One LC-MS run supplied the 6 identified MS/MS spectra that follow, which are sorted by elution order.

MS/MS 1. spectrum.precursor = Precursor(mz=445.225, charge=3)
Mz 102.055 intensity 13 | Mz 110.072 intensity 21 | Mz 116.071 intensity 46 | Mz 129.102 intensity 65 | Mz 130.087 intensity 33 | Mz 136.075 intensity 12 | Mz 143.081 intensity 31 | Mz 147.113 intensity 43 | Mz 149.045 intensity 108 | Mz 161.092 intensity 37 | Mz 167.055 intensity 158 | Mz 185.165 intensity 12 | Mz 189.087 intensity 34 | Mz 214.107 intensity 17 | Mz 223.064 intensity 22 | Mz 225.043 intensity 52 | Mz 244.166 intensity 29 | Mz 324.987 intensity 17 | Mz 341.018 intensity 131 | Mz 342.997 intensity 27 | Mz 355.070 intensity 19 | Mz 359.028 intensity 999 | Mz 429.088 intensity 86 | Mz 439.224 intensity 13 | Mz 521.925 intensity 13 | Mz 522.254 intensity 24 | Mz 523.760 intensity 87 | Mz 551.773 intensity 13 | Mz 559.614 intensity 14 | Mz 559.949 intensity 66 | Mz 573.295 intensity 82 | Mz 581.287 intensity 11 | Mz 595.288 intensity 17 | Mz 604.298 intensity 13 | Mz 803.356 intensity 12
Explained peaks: 102.055 = imm(E), 129.102 = y1-H2O, 130.087 = y1-NH3, 147.113 = y1, 161.092 = a2, 189.087 = b2, 244.166 = y2, 439.224 = p-H2O³⁺, 523.760 = y9²⁺, 573.295 = y10²⁺
Best candidate: STVSVDREESPK 90%
PTMs: none
Intensity explained: 18%
Precursor neutral mass: 1332.653 Da

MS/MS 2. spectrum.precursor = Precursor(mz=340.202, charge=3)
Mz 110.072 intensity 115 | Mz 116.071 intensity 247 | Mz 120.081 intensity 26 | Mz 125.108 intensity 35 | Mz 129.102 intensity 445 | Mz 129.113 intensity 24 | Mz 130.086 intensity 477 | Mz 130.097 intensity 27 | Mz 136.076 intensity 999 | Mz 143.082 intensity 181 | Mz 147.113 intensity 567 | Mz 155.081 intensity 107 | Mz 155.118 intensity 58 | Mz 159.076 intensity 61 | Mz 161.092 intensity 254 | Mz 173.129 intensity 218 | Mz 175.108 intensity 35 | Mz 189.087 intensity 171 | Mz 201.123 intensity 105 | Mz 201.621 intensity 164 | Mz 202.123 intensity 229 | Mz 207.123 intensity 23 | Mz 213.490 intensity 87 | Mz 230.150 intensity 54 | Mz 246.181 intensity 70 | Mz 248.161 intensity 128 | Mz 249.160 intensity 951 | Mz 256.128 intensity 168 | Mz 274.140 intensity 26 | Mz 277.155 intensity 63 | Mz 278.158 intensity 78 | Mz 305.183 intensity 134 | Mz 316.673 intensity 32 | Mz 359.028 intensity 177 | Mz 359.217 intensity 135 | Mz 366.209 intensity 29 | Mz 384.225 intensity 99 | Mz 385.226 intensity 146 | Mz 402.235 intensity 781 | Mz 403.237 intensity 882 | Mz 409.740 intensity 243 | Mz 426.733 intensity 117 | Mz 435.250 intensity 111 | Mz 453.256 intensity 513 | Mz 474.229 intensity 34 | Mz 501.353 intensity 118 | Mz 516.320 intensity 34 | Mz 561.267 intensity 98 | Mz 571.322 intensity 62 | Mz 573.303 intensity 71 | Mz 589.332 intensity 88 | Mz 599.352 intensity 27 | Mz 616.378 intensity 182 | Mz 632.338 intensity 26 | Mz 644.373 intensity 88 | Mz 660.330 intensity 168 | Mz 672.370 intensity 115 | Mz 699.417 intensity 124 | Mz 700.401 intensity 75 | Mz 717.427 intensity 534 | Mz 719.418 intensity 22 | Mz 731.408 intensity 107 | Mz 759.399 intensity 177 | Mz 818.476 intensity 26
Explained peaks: 129.102 = y1-H2O, 129.113 = imm(R), 130.086 = y1-NH3, 147.113 = y1, 173.129 = y3²⁺, 201.123 = b2, 246.181 = y2, 359.217 = y6²⁺, 409.740 = y7²⁺, 453.256 = y8²⁺, 474.229 = int. TTDR, 501.353 = y4, 599.352 = y5-NH3, 616.378 = y5, 699.417 = y6-H2O, 700.401 = y6-NH3, 717.427 = y6, 818.476 = y7
Best candidate: LSTTDRVVK 99%
PTMs: none
Intensity explained: 33%
Precursor neutral mass: 1017.584 Da

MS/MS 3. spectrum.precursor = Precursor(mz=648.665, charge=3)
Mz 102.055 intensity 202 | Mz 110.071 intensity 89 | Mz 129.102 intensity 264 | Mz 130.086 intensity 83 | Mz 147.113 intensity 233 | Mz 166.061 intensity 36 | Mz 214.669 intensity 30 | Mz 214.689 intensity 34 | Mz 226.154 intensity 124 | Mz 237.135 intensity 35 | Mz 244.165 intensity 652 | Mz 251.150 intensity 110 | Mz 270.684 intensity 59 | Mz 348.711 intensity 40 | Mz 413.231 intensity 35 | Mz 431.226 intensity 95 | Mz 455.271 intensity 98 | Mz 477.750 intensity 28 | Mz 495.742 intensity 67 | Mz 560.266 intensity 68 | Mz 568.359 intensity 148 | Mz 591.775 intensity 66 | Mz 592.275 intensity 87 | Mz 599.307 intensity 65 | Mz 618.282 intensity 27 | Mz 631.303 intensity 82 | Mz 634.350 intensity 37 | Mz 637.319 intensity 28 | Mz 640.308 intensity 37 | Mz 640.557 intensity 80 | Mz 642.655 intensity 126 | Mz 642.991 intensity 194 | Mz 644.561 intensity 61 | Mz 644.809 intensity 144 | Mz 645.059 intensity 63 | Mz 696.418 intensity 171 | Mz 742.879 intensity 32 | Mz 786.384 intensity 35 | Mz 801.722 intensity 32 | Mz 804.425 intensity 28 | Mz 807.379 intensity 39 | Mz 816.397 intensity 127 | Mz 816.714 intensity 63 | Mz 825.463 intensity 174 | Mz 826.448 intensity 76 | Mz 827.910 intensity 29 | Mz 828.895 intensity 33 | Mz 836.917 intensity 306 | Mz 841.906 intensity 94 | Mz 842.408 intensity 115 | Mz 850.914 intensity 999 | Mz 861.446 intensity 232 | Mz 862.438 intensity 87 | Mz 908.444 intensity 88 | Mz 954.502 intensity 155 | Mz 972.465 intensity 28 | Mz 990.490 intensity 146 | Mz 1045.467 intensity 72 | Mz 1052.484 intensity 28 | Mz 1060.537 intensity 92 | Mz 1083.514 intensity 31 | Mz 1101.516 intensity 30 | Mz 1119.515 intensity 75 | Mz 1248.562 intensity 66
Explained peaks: 102.055 = imm(E), 129.102 = y1-H2O, 130.086 = y1-NH3, 147.113 = y1, 226.154 = y2-H2O, 244.165 = y2, 348.711 = b6²⁺, 413.231 = b7²⁺, 431.226 = y8²⁺, 455.271 = b4, 477.750 = b8²⁺, 495.742 = y9²⁺, 560.266 = y10²⁺, 568.359 = b5, 599.307 = y5-NH3, 642.655 = p-H2O³⁺, 642.991 = p-NH3³⁺, 696.418 = b6, 742.879 = b13²⁺, 786.384 = b14²⁺, 804.425 = y7, 825.463 = b7, 841.906 = b15-H2O²⁺, 842.408 = b15-NH3²⁺, 850.914 = b15²⁺, 861.446 = y8, 954.502 = b8, 972.465 = y9-H2O, 990.490 = y9, 1101.516 = y10-H2O, 1119.515 = y10, 1248.562 = y11
Best candidate: ARLNLQEEEGSTRSEPK 99%
PTMs: none
Intensity explained: 69%
Precursor neutral mass: 1942.973 Da

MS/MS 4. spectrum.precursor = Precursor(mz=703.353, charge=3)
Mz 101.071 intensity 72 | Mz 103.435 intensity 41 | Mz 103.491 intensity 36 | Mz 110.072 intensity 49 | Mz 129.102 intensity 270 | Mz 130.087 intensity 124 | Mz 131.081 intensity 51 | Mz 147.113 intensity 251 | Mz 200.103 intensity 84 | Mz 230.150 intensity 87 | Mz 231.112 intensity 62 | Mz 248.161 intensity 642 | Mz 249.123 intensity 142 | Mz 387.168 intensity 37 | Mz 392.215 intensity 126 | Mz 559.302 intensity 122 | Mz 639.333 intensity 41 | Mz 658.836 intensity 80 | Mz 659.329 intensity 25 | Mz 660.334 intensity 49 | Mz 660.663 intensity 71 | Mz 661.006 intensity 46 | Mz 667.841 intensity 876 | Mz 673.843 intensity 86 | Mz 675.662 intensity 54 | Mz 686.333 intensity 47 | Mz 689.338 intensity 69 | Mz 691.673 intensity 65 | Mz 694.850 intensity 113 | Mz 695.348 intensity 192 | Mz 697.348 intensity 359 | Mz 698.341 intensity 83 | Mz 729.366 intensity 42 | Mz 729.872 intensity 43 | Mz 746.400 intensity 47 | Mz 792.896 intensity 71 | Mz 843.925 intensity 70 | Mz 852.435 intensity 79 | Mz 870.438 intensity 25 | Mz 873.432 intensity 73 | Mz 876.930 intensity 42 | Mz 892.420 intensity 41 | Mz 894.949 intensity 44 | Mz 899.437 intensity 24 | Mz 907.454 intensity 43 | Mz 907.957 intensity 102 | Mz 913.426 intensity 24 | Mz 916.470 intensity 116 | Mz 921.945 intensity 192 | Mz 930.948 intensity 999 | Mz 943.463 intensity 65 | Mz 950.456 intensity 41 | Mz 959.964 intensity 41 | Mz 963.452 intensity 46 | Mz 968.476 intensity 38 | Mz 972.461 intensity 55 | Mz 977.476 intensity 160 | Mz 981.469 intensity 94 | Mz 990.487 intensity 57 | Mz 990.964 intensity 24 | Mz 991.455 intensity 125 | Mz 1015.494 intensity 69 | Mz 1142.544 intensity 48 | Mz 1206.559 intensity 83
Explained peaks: 101.071 = imm(Q), 129.102 = y1-H2O, 130.087 = y1-NH3, 147.113 = y1, 230.150 = y2-H2O, 248.161 = y2, 249.123 = a2, 387.168 = b3-H2O, 559.302 = y9²⁺, 660.334 = y16³⁺, 660.663 = y16³⁺ 13C, 697.348 = p-H2O³⁺, 729.872 = y12-NH3²⁺, 843.925 = y14-NH3²⁺, 852.435 = y14²⁺, 873.432 = b14²⁺, 907.454 = y15-H2O²⁺, 907.957 = y15-NH3²⁺, 916.470 = y15²⁺, 921.945 = b15-H2O²⁺, 930.948 = b15²⁺, 963.452 = a8, 972.461 = b16-H2O²⁺, 981.469 = b16²⁺, 991.455 = b8
Best candidate: EFQEVSRDTQRQLQDTK 85% or something else 15%
PTMs: none
Intensity explained: 57%
Precursor neutral mass: 2107.037 Da

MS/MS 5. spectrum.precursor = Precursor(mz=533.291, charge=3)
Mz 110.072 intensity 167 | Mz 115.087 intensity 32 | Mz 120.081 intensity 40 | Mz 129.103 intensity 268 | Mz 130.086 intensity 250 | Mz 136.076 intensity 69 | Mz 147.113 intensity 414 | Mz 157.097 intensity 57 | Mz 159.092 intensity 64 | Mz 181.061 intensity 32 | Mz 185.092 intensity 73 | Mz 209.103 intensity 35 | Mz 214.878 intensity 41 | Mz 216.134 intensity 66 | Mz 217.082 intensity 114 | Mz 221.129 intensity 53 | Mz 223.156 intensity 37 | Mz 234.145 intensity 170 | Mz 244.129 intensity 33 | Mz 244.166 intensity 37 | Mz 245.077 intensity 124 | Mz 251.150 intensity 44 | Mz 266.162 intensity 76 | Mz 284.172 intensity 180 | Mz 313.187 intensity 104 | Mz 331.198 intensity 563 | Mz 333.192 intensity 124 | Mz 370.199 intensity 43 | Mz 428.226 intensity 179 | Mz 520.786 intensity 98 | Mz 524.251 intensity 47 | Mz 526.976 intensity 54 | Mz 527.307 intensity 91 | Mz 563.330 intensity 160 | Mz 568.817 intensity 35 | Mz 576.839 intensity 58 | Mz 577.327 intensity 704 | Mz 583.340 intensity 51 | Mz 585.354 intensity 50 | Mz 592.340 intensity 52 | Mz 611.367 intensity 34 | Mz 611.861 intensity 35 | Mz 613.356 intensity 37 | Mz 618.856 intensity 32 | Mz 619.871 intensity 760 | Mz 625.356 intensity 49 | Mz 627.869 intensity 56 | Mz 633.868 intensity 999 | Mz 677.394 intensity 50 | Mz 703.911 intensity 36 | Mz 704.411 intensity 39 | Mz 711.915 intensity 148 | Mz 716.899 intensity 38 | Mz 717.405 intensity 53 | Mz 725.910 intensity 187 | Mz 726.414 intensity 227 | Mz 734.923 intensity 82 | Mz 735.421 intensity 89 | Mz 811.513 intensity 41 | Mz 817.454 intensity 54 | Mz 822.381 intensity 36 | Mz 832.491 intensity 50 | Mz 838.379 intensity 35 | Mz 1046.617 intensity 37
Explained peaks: 110.072 = imm(H), 129.103 = y1-H2O, 130.086 = y1-NH3, 147.113 = y1, 217.082 = a2, 245.077 = b2, 583.340 = y10-H2O²⁺, 592.340 = y10²⁺, 618.856 = y11-H2O²⁺, 627.869 = y11²⁺, 677.394 = y12²⁺, 832.491 = y7, 1046.617 = y9
Best candidate: DEVAHTLTESRVLK 90%
PTMs: none
Intensity explained: 21%
Precursor neutral mass: 1596.851 Da

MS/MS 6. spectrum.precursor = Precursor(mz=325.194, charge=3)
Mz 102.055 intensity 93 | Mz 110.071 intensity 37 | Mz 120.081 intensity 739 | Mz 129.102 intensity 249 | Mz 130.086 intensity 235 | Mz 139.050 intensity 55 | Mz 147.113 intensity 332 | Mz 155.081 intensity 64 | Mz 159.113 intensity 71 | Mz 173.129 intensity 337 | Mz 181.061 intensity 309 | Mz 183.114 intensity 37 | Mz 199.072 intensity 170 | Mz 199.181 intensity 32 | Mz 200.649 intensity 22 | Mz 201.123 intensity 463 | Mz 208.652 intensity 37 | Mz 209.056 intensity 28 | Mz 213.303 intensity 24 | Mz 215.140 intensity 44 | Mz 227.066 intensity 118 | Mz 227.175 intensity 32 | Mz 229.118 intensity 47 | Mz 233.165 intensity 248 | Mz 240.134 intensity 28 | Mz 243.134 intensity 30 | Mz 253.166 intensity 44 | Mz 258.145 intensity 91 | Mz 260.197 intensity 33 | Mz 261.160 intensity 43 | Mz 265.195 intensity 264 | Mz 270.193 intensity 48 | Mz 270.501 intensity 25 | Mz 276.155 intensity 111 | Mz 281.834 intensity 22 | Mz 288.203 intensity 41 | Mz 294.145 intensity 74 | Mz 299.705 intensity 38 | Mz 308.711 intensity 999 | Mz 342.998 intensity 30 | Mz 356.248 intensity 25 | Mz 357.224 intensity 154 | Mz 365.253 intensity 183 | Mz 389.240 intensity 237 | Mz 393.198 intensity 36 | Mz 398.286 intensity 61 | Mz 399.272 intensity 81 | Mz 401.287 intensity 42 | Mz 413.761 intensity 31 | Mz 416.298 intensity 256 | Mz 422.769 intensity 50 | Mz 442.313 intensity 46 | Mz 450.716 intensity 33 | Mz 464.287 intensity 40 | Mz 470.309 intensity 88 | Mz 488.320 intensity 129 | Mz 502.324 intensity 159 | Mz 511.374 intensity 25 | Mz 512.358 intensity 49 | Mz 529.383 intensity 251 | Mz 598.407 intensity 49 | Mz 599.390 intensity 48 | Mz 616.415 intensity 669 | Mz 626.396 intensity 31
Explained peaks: 102.055 = a1, 129.102 = y1-H2O, 130.086 = y1-NH3, 147.113 = y1, 173.129 = int. LS-CO, 183.114 = int. LS-H2O, 201.123 = int. LS, 208.652 = y3²⁺, 227.066 = b2-H2O, 229.118 = int. DL, 260.197 = y2, 265.195 = y4²⁺, 270.193 = int. LR, 299.705 = y5-H2O²⁺, 308.711 = y5²⁺, 356.248 = y6-H2O²⁺, 357.224 = int. SLR, 365.253 = y6²⁺, 398.286 = y3-H2O, 399.272 = y3-NH3, 413.761 = y7-H2O²⁺, 416.298 = y3, 422.769 = y7²⁺, 470.309 = int. LSLR, 511.374 = y4-H2O, 512.358 = y4-NH3, 529.383 = y4, 598.407 = y5-H2O, 599.390 = y5-NH3, 616.415 = y5
Best candidate: EDLSLRLK 99%
PTMs: none
Intensity explained: 63%
Precursor neutral mass: 972.560 Da

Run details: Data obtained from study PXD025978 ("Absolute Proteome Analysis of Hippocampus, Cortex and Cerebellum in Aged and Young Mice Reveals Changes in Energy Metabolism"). The biological source of the sample is Mus musculus. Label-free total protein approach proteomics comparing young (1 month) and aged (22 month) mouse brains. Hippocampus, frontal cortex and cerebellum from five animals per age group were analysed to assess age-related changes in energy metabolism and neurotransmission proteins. Experimental condition: strain: C57BL/10J; extract: SDS lysate, MED FASP LysC and trypsin digest. The proteins underwent trypsin digestion. Instrument: Q Exactive HF; fragmentation: HCD.